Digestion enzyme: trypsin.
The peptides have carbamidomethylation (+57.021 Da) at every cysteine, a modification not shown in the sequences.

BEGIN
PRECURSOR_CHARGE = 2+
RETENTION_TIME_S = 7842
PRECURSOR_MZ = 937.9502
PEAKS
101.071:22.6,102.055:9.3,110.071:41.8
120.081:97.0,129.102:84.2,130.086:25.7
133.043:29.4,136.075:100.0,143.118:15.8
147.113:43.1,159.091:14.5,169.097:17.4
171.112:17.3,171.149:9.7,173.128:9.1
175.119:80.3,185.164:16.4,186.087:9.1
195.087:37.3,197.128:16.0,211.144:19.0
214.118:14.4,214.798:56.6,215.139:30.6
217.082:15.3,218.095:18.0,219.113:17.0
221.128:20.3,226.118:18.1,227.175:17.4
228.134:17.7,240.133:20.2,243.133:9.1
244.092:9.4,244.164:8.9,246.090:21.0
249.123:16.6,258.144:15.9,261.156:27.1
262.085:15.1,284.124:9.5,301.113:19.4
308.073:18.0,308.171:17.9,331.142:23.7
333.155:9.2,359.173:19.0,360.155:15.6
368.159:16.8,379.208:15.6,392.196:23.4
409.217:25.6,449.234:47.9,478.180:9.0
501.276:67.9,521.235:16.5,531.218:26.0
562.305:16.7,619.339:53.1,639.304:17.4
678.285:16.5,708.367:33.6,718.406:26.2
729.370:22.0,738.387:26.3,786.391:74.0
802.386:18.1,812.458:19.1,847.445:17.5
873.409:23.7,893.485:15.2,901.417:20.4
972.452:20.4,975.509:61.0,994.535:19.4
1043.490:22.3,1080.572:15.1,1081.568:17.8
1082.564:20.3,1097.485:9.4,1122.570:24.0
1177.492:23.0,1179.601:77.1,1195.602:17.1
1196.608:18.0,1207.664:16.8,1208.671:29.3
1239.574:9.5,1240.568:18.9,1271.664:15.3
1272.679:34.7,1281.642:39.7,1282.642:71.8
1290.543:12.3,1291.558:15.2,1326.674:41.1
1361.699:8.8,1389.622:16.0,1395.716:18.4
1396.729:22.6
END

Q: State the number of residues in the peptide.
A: Residues: 19.

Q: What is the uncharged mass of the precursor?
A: Using (m/z − 1.00728) × 2, the mass is 1873.886 Da.

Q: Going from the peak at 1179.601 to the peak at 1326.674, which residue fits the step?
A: Gap 147.073: phenylalanine (F), residue mass 147.068.

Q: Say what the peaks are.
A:
147.113 y1
261.156 y2
449.234 y4
619.339 y6
718.406 y7
847.445 y8
975.509 y10
1122.570 y11
1179.601 y12
1326.674 y13
249.123 b2
129.102 y1-18
130.086 y1-17
531.218 b6-18
678.285 b7-18
221.128 a2
186.087 internal-GGA
240.133 internal-GIS-18
258.144 internal-GIS
301.113 internal-DGGA
333.155 internal-GGAF
102.055 imm(E)
120.081 imm(F)

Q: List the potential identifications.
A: FTDGGAFGFGAEVGISTNK (prob. 0.99)